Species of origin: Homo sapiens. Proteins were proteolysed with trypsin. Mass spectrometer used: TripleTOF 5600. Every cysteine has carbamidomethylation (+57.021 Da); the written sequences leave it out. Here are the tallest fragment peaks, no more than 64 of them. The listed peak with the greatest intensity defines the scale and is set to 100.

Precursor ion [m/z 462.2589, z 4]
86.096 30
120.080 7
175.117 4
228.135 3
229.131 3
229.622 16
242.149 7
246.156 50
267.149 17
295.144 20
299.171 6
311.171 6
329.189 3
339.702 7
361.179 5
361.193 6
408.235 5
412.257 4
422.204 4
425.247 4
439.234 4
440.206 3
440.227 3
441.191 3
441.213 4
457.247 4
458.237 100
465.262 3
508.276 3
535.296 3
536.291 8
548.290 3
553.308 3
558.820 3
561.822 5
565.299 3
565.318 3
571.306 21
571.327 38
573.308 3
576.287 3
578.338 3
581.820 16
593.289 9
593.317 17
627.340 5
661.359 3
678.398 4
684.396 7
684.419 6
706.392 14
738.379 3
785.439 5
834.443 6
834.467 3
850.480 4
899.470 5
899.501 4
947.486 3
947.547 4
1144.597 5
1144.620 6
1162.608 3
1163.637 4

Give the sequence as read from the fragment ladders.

The precursor m/z of 462.2589 at charge 4+ translates to a neutral mass of 1845.006 Da.

For the y series, read from the C-terminus and start from water plus a proton (19.018):
y1 175.117: +156.099 = R
y2 246.156: +71.039 = A
y3 361.179: +115.023 = D
y4 458.237: +97.058 = P
y5 571.327: +113.090 = L/I
y6 684.396: +113.069 = L/I
y7 785.439: +101.043 = T
y8 899.501: +114.062 = N
Beyond the last y ion, up to the whole peptide (MH+): 946.51 = a gap, left open

For the b series, read from the N-terminus and start from a proton (1.007):
b2 295.144: +294.137 = a mass that would fit F + F
b3 408.235: +113.091 = L/I
b4 536.291: +128.056 = Q
b5 593.317: +57.026 = G
b6 706.392: +113.075 = L/I
b7 834.443: +128.051 = Q
b8 947.547: +113.104 = L/I

Result: [294.137 Da]LQGLQLNTLLPDAR, incomplete where a mass is shown. L is written for L/I.

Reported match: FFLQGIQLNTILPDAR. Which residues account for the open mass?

294.137: FF, 294.137 by calculation
Its calculated mass is 1845.015 Da, and the precursor gives 1845.006.

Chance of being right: 0.99
Ions assigned:
m/z 458.237: y4
m/z 246.156: y2
m/z 571.327: y5
m/z 86.096: imm L/I
m/z 295.144: b2
m/z 593.317: b5
m/z 267.149: a2
m/z 229.622: y4^2+
m/z 706.392: b6
m/z 536.291: b4
m/z 242.149: int(LQ)
m/z 120.080: imm F
m/z 684.396: y6
m/z 1144.620: b10-H2O
m/z 299.171: int(LQG)
m/z 834.443: b7
m/z 408.235: b3
m/z 785.439: y7
m/z 561.822: y10-H2O^2+
m/z 361.179: y3
m/z 678.398: a6
m/z 947.547: b8
m/z 175.117: y1
m/z 441.213: y4-NH3
m/z 899.501: y8
m/z 412.257: int(LQGI)
m/z 576.287: b5-NH3
m/z 440.227: y4-H2O
m/z 228.135: int(LN)
m/z 229.131: y2-NH3
m/z 1162.608: b10
m/z 553.308: y5-H2O